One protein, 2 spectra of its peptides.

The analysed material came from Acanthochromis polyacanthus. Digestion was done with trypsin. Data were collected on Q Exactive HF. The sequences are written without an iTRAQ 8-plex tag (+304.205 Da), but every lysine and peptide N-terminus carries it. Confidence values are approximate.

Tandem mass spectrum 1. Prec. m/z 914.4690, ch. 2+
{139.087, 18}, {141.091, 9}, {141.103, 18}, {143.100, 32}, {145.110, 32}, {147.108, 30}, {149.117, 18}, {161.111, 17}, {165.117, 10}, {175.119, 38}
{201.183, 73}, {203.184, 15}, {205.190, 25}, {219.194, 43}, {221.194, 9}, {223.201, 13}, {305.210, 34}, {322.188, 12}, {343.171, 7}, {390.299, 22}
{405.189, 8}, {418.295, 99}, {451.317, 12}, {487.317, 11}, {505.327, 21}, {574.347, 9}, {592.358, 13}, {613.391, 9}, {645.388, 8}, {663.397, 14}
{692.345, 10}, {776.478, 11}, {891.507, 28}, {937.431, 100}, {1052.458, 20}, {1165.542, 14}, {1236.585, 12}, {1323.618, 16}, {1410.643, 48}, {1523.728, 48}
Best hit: LSSALDGGMGAGFGGAR [0.99]
Fragment annotation: 175.119 (y(1)), 305.210 (whole tag), 343.171 (y(4)-NH3), 390.299 (a(1)), 418.295 (b(1)), 487.317 (b(2)-H2O), 505.327 (b(2)), 574.347 (b(3)-H2O), 592.358 (b(3)), 645.388 (b(4)-H2O), 663.397 (b(4)), 692.345 (y(8)), 776.478 (b(5)), 891.507 (b(6)), 937.431 (y(11)), 1052.458 (y(12)), 1165.542 (y(13)), 1236.585 (y(14)), 1323.618 (y(15)), 1410.643 (y(16))

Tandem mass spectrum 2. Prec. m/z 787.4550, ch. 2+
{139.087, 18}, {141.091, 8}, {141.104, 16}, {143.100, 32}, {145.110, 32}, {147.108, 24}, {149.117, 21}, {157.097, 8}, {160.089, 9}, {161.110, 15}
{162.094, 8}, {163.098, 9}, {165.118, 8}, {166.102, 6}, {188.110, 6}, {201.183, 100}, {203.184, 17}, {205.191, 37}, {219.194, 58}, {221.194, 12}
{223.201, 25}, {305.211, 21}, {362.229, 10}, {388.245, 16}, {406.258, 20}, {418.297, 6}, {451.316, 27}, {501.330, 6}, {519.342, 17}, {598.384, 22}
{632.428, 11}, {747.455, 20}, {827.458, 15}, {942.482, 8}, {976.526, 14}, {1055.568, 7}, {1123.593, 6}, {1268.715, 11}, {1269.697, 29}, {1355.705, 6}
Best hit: TLLDGGDFK [0.99]
Fragment annotation: 305.211 (whole tag), 406.258 (b(1)), 451.316 (y(1)), 501.330 (b(2)-H2O), 519.342 (b(2)), 598.384 (y(2)), 632.428 (b(3)), 747.455 (b(4)), 827.458 (y(5)), 942.482 (y(6)), 976.526 (b(7)), 1055.568 (y(7)), 1123.593 (b(8))

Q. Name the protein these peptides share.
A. Keratin 18b (A0A3Q1GQN8).

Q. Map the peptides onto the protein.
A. LSSALDGGMGAGFGGAR (61-77), TLLDGGDFK (396-404).

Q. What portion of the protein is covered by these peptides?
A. The protein has 416 residues and they cover 26 of them (6%).